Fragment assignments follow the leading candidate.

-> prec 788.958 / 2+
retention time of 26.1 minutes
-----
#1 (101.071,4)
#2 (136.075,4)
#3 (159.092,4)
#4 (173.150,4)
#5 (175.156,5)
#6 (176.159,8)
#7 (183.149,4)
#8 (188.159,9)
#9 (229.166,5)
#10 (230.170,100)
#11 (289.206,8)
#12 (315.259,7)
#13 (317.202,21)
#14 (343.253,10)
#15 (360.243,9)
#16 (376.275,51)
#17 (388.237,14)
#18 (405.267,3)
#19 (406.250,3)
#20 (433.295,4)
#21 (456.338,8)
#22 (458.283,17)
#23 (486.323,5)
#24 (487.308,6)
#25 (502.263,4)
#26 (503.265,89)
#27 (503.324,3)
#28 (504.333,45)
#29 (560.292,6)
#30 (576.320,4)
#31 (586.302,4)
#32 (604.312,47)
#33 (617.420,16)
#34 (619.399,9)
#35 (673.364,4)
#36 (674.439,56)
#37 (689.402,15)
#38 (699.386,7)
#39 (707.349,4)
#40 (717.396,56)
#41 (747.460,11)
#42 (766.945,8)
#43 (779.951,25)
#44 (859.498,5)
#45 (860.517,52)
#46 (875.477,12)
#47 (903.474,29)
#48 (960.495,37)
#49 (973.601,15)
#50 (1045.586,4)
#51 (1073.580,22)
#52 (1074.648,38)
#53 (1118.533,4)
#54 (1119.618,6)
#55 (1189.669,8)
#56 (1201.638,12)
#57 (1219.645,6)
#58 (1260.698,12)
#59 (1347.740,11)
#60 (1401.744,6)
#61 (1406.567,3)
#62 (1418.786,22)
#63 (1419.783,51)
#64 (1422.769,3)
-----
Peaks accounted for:
cleaved tag	230.170
b3	503.265
y4	674.439
b5	717.396
y5	860.517
y1	376.275
b4	604.312
y2	504.333
y7	1074.648
b7	960.495
b6	903.474
p-H2O²⁺	779.951
b8	1073.580
b1	317.202
y3	617.420
a5	689.402
y6	973.601
b2	388.237
a6	875.477
b9	1201.638
a2	360.243
a1	289.206
y8	1189.669
b5-H2O	699.386
y6²⁺	487.308
y2-H2O	486.323
a8	1045.586
imm(W)	159.092
b4-H2O	586.302
a4	576.320
imm(Q)	101.071
Shortlist:
- [+229.1629]-SADTLWGIQK[+229.1629], probability 99%
Formula: C66[13C]8H119N15[15N]2O20; Theoretical neutral mass: 1575.9026 Da; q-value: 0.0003; Source protein: L-lactate dehydrogenase A chain (LDHA, P00340); Organism: Gallus gallus

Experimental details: Sample species: Gallus gallus. Sample details: strain: specific-pathogen-free chicken; material: bursa of Fabricius; fraction: 8. Proteins were digested with trypsin. Instrument: Q Exactive Plus (fragmentation by HCD).